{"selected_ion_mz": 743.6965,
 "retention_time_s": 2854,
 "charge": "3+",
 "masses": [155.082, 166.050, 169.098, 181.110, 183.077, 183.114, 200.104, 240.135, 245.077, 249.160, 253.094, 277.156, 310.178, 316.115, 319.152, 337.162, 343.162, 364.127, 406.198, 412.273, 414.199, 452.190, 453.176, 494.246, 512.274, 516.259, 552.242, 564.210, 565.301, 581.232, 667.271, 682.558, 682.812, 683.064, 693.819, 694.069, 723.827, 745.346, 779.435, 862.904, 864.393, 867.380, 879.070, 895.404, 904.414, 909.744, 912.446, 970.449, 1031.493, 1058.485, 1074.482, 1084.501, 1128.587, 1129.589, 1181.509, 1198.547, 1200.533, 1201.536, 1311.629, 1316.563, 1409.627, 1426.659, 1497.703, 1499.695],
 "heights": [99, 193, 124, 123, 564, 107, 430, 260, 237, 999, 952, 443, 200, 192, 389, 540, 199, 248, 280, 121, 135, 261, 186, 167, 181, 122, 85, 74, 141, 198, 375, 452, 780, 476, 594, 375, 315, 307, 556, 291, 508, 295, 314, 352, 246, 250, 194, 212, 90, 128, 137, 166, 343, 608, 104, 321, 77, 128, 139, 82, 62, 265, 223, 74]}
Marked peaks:
* 249.16 = a2
* 337.16 = internal QAH
* 277.16 = b2
* 1198.55 = y10
* 862.90 = y15++
* 406.20 = b3
* 1426.66 = y12
* 452.19 = internal DQAH
* 1497.70 = y13
* 970.45 = y8
* 343.16 = internal EVN
* 912.45 = y16++
* 1084.50 = y9
* 1311.63 = y11
* 414.20 = internal NLAD
* 1058.49 = y18++
* 412.27 = y3
* 1181.51 = y10-NH3
* 1409.63 = y12-NH3
Rank 1: IYEVNLADLNNDEDQAHKK
Match confidence: 99%
Modifications: none | Precursor error: -1.5 ppm | Measured neutral mass: 2228.068 Da | Residues whose order the peaks leave open: N5-L6, D12-A16, H17-K19

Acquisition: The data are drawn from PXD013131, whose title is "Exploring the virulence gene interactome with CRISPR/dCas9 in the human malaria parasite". Sample organism: Plasmodium falciparum 3D7. The sample: strain: 3D7. Peptides were generated by digestion with trypsin. Mass spectrometer: Q Exactive HF-X. Fragmentation method: HCD.